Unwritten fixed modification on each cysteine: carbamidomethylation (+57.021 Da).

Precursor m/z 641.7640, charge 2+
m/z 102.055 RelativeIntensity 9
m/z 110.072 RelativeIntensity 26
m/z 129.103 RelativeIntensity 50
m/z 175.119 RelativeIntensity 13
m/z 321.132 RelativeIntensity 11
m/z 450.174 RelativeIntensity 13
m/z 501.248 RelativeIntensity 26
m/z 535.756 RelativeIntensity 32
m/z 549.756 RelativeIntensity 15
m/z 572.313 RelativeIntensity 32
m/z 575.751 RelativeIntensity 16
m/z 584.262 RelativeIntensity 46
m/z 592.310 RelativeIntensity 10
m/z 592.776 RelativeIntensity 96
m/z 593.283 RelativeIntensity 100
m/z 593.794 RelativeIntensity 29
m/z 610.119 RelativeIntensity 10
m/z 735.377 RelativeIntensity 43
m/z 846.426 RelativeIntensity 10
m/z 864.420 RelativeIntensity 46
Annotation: y1+ 175.119 | y5+ 572.313 | y6+ 735.377 | y7+ 864.420 | y8++ 501.248 | y9-H3PO4++ 535.756 | b3-H3PO4+ 321.132 | b4-H3PO4+ 450.174 | precursor-H3PO4++ 592.776 | Imm-E 102.055 | Imm-H 110.072 | precursor-H3PO4++ isotope 593.283
Proposed peptide: NS[+79.9663]HEYVNSPR, probability 99%
Mods: phosphorylation on S2; Mass error: -0.4 ppm; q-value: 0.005; Source protein: Tight junction protein ZO-1 (zoo-1, Q8I103); Position in protein: 263-272; Order not shown by the fragments: N1-S2, V6-P9

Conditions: The sample analysed here came from Caenorhabditis elegans. Recorded for this sample: material: whole animals, neuronal proteins labelled by TurboID; genotype: pan-neuronal pkc-1(A160E) gain of function; pan-neuronal TurboID; time: young adult; extract: streptavidin-enriched proteins, phosphopeptides. Proteolysis: trypsin. Instrument used: Q Exactive HF. Fragmentation used: HCD.